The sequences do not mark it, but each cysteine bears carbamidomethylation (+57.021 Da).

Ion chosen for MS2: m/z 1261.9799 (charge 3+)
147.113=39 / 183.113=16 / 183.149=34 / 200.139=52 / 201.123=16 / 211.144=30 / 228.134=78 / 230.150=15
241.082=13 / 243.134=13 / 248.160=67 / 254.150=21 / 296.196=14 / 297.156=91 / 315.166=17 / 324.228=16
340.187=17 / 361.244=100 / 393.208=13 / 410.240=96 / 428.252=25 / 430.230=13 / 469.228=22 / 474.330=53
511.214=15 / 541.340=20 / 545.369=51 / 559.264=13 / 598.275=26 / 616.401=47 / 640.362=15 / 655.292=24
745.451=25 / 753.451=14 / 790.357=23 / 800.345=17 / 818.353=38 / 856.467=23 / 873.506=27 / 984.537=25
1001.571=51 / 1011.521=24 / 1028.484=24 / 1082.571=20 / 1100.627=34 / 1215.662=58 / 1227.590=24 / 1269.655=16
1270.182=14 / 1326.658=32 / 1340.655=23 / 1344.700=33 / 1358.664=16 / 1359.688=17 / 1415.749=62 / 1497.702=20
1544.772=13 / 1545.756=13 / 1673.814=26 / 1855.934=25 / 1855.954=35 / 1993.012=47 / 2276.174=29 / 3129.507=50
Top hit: NISILPIEEEGYPLLSTQLEEAEDVQQEAALLTK (prob. 99%)
Modifications: none
Precursor mass error: -4.6 ppm
Bond coverage: 20 of 33
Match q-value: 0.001
Taxon: Cricetulus griseus
Neutral mass: 3782.918 Da
Order not shown by the fragments: N1-I2, P6-Y12, P13-L19
Ions assigned:
147.113	y1
183.113	int(IS-H2O)
183.149	int(LP-CO)
200.139	a2
201.123	int(IS)
211.144	int(LP)
228.134	b2
230.150	y2-H2O
243.134	int(IE)
248.160	y2
297.156	b3-H2O
315.166	b3
324.228	int(ILP)
340.187	int(PIE)
361.244	y3
410.240	b4-H2O
428.252	b4
430.230	int(LSTQ)
469.228	int(PIEE)
474.330	y4
541.340	b5
545.369	y5
598.275	int(PIEEE)
616.401	y6
640.362	int(PLLSTQ)
655.292	int(PIEEEG)
745.451	y7
856.467	y8-NH3
873.506	y8
984.537	y9-NH3
1001.571	y9
1100.627	y10
1215.662	y11
1340.655	b12-H2O
1344.700	y12
1358.664	b12
1415.749	y13
1544.772	y14
1673.814	y15
3129.507	y28-NH3

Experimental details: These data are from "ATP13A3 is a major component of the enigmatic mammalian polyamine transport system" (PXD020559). Species: Cricetulus griseus. The sample: strain: CHO cells; material: cells; extract: membrane fraction. Enzyme used for proteolysis: trypsin. Source instrument: Q Exactive HF. Fragments with a clear isotope pattern were recalculated as singly charged ions.